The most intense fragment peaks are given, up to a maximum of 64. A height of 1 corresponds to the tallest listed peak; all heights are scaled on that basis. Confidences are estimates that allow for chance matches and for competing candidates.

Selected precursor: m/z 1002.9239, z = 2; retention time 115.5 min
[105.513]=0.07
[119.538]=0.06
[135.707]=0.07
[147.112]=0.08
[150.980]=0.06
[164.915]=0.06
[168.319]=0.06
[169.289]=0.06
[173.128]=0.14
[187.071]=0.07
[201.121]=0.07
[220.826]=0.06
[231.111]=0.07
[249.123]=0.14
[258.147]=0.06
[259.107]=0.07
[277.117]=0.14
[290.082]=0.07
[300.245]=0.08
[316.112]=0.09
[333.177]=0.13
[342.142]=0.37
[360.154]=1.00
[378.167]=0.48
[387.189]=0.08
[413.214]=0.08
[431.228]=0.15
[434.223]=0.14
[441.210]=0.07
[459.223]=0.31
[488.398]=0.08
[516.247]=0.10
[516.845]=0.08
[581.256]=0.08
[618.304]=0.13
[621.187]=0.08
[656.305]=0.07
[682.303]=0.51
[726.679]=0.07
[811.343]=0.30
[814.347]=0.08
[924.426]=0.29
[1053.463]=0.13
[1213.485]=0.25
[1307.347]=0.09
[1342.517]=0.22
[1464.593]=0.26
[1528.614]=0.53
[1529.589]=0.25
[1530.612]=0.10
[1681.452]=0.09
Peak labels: 147.112 = y1 +K, 333.177 = y3 +GE, 434.223 = y4 +T, 581.256 = y5 +M[Oxidation], 682.303 = y6 +T, 811.343 = y7 +E, 924.426 = y8 +L, 1053.463 = y9 +E, 1213.485 = y10 +C[Carbamidomethyl], 1342.517 = y11 +E, 1528.614 = y13 +GE, 814.347 = y14^2 +V, 277.117 = b2 +EF, 378.167 = b3 +T, 258.147 = y2-18, 618.304 = y6-64, 259.107 = b2-18, 360.154 = b3-18, 459.223 = b4-18, 516.247 = b5-18, 249.123 = a2, 173.128 = internal TV-28, 187.071 = internal GE, 201.121 = internal TV, 316.112 = internal GEE
Peptide call: EFTVGEEC[Carbamidomethyl]ELETM[Oxidation]TGEK (prob. 0.99)
Molecular formula: C82H129N19O35S2
Monoisotopic mass: 2003.8340 Da
Mass error: -0.4 ppm
Matched intensity: 68%
Cleavages seen: 13 of 16
Protein: Fatty acid-binding protein, liver (FABP1, P07148)
Protein positions: 62-78
Measured neutral mass: 2003.833 Da
Stretches of unproven order: E1-F2, G5-E6, G15-E16

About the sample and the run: Derived from Homo sapiens. Recorded for this sample: material: colorectal tissue, microdissected cells (FFPE); clinical group: normal mucosa. For these spectra the fragmentation method was HCD.